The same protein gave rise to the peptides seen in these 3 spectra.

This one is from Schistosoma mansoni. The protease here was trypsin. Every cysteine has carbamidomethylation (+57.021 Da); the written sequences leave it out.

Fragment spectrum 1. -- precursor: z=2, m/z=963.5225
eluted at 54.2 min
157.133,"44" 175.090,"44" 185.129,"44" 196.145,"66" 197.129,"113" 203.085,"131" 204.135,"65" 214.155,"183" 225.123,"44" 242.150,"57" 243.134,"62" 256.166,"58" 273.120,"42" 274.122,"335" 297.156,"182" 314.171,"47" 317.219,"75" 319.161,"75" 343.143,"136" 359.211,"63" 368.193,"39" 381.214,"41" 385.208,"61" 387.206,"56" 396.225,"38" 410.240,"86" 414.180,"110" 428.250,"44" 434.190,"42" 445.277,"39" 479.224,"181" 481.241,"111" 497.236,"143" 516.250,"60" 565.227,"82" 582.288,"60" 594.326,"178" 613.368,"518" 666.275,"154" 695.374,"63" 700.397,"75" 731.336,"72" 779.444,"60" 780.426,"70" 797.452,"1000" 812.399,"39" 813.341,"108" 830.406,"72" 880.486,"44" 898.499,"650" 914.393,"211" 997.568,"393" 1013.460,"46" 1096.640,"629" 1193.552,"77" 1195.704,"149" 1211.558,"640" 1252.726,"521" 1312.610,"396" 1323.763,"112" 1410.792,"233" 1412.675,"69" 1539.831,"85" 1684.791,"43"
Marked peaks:
797.45	y8
898.50	y9
1096.64	y11
1252.73	y13
613.37	y6
997.57	y10
274.12	b3
1410.79	y15
297.16	int. PAQ
594.33	int. PSPAQI
1195.70	y12
203.09	b2
1323.76	y14
481.24	int. PSPAQ
410.24	int. PAQI
1539.83	y16
700.40	y7
317.22	y3
731.34	b8
830.41	b9
780.43	y8-17
204.14	y2
359.21	a4
243.13	int. LE
385.21	int. AALE
779.44	y8-18
516.25	b5
256.17	int. AAL
387.21	b4
314.17	int. ALE
175.09	a2
225.12	int. LE-18
428.25	y4-17
185.13	int. AL
880.49	y9-18
157.13	int. AL-28
812.40	b9-18
445.28	y4
Potential peptides:
* MAALESAGVVVTPSPAQIGK, 0.99
Further peaks fit a co-eluting peptide: QIGNTVTPTVTFTMDGDK (2+), giving b2 242.15, y3 319.16, y4 434.19, y5 565.23, y6 666.28, y7 813.34, y8 914.39, y9 1013.46, y11 1211.56, y12 1312.61

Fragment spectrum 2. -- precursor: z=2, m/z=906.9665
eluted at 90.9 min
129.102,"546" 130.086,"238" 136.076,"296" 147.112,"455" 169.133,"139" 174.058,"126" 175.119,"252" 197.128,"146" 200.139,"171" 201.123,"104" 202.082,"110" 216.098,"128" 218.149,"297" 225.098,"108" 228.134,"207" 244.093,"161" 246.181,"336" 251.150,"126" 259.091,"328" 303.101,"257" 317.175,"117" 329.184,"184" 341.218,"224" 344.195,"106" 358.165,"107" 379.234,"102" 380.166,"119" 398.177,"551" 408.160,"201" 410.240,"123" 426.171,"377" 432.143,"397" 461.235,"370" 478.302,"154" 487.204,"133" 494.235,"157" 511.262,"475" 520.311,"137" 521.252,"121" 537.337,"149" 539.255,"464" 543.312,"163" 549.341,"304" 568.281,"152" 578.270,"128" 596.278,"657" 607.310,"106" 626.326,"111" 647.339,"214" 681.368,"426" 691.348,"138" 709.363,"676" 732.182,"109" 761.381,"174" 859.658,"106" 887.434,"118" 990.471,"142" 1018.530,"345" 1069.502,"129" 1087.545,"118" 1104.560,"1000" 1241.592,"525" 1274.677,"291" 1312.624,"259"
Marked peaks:
1104.56	y10
709.36	b8
596.28	b7
398.18	a5
129.10	y1-18
511.26	a6
539.26	b6
147.11	y1
681.37	a8
426.17	b5
461.24	y4
218.15	y2
1274.68	y12
130.09	y1-17
647.34	y6
408.16	b5-18
329.18	y3-18
761.38	y7
200.14	y2-18
244.09	int. NE
568.28	a7
197.13	int. PV
169.13	int. PV-28
691.35	b8-18
216.10	int. NE-28
578.27	b7-18
251.15	int. HL
521.25	b6-18
1087.55	y10-17
202.08	b3
225.10	int. SH
344.20	int. PVF
201.12	y2-17
Potential peptides:
* GGSSHLGLPVFNSVNEAK, 0.99

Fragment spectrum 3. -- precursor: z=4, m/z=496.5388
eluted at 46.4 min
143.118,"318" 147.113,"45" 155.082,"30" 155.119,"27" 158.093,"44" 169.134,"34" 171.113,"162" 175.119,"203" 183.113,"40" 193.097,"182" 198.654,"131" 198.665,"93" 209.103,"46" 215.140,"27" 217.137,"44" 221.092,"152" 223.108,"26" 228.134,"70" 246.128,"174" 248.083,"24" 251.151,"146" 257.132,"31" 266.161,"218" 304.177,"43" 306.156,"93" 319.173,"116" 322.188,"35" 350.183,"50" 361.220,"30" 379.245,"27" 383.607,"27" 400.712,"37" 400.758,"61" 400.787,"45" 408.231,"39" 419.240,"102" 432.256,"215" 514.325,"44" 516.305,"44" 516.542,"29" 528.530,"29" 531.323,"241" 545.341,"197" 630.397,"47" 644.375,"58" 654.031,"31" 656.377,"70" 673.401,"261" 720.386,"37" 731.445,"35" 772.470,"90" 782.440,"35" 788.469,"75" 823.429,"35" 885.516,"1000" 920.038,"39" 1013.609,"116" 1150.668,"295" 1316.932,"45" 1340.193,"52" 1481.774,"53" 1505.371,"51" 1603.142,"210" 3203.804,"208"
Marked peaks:
885.52	y9
143.12	a2
1150.67	y11
531.32	y5
266.16	int. HK
175.12	y1
171.11	b2
251.15	int. HI
1013.61	y10
419.24	int. PAHI
306.16	int. PAH
788.47	y8
630.40	y6
209.10	int. AH
516.31	int. HIHK
158.09	y1-17
408.23	b8-18^2
720.39	b7
322.19	int. AHI
731.45	y7
155.08	int. PG
361.22	y3
379.25	int. IHK
Potential peptides:
* IGIMPAHIHKPGTVGIVSR, 0.99

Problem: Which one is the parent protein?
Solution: Succinate--CoA ligase [ADP/GDP-forming] subunit alpha, mitochondrial (G4VI16).

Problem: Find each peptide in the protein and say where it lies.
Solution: GGSSHLGLPVFNSVNEAK (92-109), IGIMPAHIHKPGTVGIVSR (184-202), MAALESAGVVVTPSPAQIGK (316-335).

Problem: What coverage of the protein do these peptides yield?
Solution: Coverage: 57 of 347 residues, 16%.